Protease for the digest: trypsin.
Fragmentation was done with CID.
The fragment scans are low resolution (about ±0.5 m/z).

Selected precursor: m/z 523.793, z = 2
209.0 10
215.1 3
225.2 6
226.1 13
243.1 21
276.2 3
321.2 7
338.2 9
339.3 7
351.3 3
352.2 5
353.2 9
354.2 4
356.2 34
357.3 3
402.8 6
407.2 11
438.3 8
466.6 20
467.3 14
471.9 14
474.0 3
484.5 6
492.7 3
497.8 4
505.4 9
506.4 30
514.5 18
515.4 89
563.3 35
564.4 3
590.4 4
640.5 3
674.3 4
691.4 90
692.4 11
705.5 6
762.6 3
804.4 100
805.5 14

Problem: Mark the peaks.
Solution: 276.2 = y_2 +TR; 407.2 = y_3 +M; 506.4 = y_4 +V; 563.3 = y_5 +G; 691.4 = y_6 +Q; 804.4 = y_7 +I; 402.8 = y_7²⁺; 243.1 = b_2 +NK; 356.2 = b_3 +I; 640.5 = b_6 +QGV; 674.3 = y_6-NH3; 225.2 = b_2-H2O; 226.1 = b_2-NH3; 338.2 = b_3-H2O; 467.3 = b_4-NH3; 215.1 = a_2; 357.3 = b_3 M+1; 564.4 = y_5 M+1; 692.4 = y_6 M+1; 805.5 = y_7 M+1

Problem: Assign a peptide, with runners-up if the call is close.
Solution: NKIQGVMTR (0.99)